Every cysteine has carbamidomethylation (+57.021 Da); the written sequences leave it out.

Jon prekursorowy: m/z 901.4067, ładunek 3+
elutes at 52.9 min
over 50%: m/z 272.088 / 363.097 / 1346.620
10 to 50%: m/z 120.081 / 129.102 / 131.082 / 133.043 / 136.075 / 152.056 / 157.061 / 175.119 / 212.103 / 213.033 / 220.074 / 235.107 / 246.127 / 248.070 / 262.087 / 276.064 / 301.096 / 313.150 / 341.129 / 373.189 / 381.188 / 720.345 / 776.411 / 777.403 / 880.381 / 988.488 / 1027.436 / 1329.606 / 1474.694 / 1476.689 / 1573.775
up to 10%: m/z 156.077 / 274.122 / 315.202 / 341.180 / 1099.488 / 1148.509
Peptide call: SCDFSTGTCIVKPTCPDLNLCTR, 0.90
Formula: C110H180N32O39S4
Calculated mass: 2701.1968 Da
Explained intensity: 54%
Backbone bonds with an ion: 8 of 22
Protein match: PA14 domain-containing protein (PROFUN_00891, A0A2P6P0C0)
Location: 582-604
Neutral mass: 2701.198 Da
Residues whose order the peaks leave open: S1-C2, F4-I10, V11-K12, P13-T14, P16-D17, L18-T22
Labelled peaks:
120.081,Imm-F
133.043,Imm-C(cam)
175.119,y(1)
220.074,a(2)
235.107,int. FS
246.127,int. CI-CO
248.070,b(2)
262.087,int. TC
274.122,int. CI
276.064,int. CD
363.097,b(3)
373.189,int. CIV
776.411,y(6)
988.488,y(8)
1148.509,y(9)
1329.606,y(11)-NH3
1346.620,y(11)
1573.775,y(13)

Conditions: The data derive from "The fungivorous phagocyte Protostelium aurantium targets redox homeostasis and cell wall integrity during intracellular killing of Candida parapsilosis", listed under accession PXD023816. The study covers Lodderomyces parapsilosis and Planoprotostelium fungivorum. Conditions of this sample: material: amoeba trophozoite cytoplasmic granules; medium: 2 mM phosphate buffer with Candida parapsilosis as food; extract: 2% acetic acid extract of membrane pellet, 10 kDa concentrated. Protease used: trypsin. Acquisition was done on Q Exactive HF.